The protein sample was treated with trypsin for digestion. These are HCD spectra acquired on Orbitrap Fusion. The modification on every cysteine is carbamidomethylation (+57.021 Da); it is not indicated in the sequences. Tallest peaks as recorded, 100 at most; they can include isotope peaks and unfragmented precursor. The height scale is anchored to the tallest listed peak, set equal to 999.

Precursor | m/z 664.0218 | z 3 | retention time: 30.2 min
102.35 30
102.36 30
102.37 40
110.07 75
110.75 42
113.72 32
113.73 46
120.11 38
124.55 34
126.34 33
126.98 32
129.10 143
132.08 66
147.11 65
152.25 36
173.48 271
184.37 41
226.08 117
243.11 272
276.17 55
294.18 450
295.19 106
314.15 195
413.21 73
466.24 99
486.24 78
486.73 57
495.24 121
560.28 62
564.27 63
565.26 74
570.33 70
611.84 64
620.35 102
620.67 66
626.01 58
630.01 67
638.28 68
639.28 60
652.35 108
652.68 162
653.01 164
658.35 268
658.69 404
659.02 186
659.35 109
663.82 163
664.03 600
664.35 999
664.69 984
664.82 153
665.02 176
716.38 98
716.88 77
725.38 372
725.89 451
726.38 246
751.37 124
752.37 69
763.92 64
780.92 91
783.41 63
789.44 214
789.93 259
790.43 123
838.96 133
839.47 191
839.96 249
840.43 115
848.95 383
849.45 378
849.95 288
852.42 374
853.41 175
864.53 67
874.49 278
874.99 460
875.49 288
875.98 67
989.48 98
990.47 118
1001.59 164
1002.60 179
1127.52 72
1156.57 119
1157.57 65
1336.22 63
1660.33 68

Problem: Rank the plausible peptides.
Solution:
1. NQAVKPLLHHTLGDGDFK - 0.99

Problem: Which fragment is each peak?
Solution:
147.11  y1 +K
294.18  y2 +F
466.24  y4 +GD
638.28  y6 +GD
751.37  y7 +L
852.42  y8 +T
989.48  y9 +H
495.24  y9^2
725.38  y13^2
789.44  y14^2 +K
838.96  y15^2 +V
874.49  y16^2 +A
626.01  y17^3 +Q
243.11  b2 +NQ
314.15  b3 +A
413.21  b4 +V
864.53  b8
1001.59  b9 +H
620.35  b11^2 +HT
848.95  b16^2
129.10  y1-18
276.17  y2-18
486.24  y9-18^2
716.38  y13-18^2
780.92  y14-17^2
226.08  b2-17
611.84  b11-17^2
840.43  b16-17^2
658.35  precursor-17^3
664.03  precursor^3
110.07  immonium H
295.19  y2 M+1
486.73  y9-18^2 M+1
658.69  precursor-17^3 M+1
659.02  precursor-17^3 M+2
659.35  precursor-17^3 M+3
716.88  y13-18^2 M+1
725.89  y13^2 M+1
726.38  y13^2 M+2
752.37  y7 M+1
789.93  y14^2 M+1
790.43  y14^2 M+2
839.47  y15^2 M+1
849.45  b16^2 M+1
849.95  b16^2 M+2
853.41  y8 M+1
874.99  y16^2 M+1
875.49  y16^2 M+2
1002.60  b9 M+1